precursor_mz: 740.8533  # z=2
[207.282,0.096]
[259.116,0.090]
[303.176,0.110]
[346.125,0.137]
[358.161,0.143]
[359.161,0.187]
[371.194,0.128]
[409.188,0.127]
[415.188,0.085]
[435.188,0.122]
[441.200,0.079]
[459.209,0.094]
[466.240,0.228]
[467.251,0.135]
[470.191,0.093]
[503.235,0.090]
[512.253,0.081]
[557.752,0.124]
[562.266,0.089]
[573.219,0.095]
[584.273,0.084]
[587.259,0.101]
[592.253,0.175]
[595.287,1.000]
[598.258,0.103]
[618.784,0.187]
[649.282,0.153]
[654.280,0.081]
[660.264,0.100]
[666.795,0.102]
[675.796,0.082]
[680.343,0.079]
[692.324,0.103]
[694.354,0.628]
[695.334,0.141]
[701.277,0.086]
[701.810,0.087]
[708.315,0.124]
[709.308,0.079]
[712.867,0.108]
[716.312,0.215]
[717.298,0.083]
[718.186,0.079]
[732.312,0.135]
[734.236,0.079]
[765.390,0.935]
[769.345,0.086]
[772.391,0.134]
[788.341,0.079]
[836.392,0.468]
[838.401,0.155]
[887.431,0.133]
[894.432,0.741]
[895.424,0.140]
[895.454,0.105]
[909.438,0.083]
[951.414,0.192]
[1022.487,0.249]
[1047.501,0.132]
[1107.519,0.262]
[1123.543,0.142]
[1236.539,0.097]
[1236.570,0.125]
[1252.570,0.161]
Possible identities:
1) LDETQEAVEYQR: almost certain, 99%
Modified residues: none
Calculated mass: 1479.6842 Da
Intensity explained: 49%
Bonds covered: 9 of 11
Organism: Homo sapiens
Peptide ends: one end was not made by the enzyme
Order not shown by the fragments: L1-D2, Q11-R12
Interpreted peaks:
* 303.176 = y2
* 346.125 = int DET
* 358.161 = b3
* 441.200 = b4-H2O
* 459.209 = b4
* 466.240 = y3
* 503.235 = y8-NH3^2
* 562.266 = y9^2
* 587.259 = b5
* 595.287 = y4
* 675.796 = y11-NH3^2
* 694.354 = y5
* 716.312 = b6
* 765.390 = y6
* 769.345 = b7-H2O
* 894.432 = y7
* 1022.487 = y8
* 1123.543 = y9
* 1252.570 = y10

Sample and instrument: Species sampled: Homo sapiens. Recorded for this sample: material: cerebral cortex; clinical group: Alzheimer disease; extract: sarkosyl-insoluble fraction. Proteolysis was carried out with trypsin. The data come from timsTOF Pro.